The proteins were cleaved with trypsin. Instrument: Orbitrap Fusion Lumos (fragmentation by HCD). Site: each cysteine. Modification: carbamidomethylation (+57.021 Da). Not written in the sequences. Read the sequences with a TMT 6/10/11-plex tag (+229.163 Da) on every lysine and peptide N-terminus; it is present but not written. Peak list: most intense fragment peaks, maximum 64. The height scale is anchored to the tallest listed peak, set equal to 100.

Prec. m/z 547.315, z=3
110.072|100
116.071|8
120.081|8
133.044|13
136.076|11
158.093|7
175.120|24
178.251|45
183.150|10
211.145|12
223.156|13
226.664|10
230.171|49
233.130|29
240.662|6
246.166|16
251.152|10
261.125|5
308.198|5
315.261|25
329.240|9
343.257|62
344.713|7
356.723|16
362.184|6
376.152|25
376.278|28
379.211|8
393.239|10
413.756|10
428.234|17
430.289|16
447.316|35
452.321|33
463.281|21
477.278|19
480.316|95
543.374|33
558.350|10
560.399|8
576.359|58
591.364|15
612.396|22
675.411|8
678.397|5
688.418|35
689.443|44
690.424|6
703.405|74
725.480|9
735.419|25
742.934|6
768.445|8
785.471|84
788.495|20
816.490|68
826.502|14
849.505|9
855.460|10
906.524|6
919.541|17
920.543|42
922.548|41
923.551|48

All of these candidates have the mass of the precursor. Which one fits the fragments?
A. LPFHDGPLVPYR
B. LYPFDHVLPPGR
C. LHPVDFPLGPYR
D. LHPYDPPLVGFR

D

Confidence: 0.99
Matched peaks:
- 110.072: immonium H
- 120.081: immonium F
- 136.076: immonium Y
- 158.093: y1-NH3+
- 175.120: y1+
- 230.171: intact tag
- 240.662: b2++
- 308.198: int(PPL)
- 315.261: a1+
- 343.257: b1+
- 344.713: y6++
- 362.184: y3-NH3+
- 376.152: int(PYD)
- 379.211: y3+
- 393.239: y7++
- 428.234: b5++
- 452.321: a2+
- 480.316: b2+
- 591.364: y5+
- 688.418: y6+
- 768.445: y7-NH3+
- 785.471: y7+
- 855.460: b5+